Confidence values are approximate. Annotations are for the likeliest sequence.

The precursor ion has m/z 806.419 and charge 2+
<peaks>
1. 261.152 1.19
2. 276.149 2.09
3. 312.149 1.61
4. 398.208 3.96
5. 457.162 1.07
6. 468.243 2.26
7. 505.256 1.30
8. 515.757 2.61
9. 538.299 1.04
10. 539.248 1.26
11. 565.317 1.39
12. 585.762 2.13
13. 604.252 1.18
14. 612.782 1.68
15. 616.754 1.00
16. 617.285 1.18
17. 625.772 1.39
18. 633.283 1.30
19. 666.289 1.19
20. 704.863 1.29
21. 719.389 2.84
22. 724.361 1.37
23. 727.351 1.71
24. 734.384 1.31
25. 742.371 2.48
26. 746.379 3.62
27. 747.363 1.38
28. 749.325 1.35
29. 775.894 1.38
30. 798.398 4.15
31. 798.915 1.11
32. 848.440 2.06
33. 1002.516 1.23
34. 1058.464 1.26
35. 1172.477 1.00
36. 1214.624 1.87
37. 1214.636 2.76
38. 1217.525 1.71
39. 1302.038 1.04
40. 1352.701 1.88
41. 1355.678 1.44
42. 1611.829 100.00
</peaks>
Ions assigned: y3 (261.152); y4 (398.208); y7 (719.389); b6 (746.379); b8++ (515.757); b10 (1214.636); b12++ (704.863); y6-NH3 (565.317); b13-H2O++ (724.361); prec (1611.829)
Ranked matches:
- RTPLYDFHLAHGGK [fairly high]
Formula: C74H110N22O19 | Calculated mass: 1610.8318 Da | Matched intensity: 71% | From protein: Aminomethyltransferase, mitochondrial (Amt, Q8CFA2) | Stretches of unproven order: R1-D6, L9-A10, G13-K14

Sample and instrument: The sample under study is from Mus musculus. Conditions of this sample: material: sperm from caudal epididymis; time: 8 weeks old; multiplexed genotypes: Tmem232 knockout and wild type. The proteins had been digested by trypsin. Mass spectrometer: timsTOF Pro. Where isotope peaks gave a fragment's charge, it was converted to its singly charged m/z.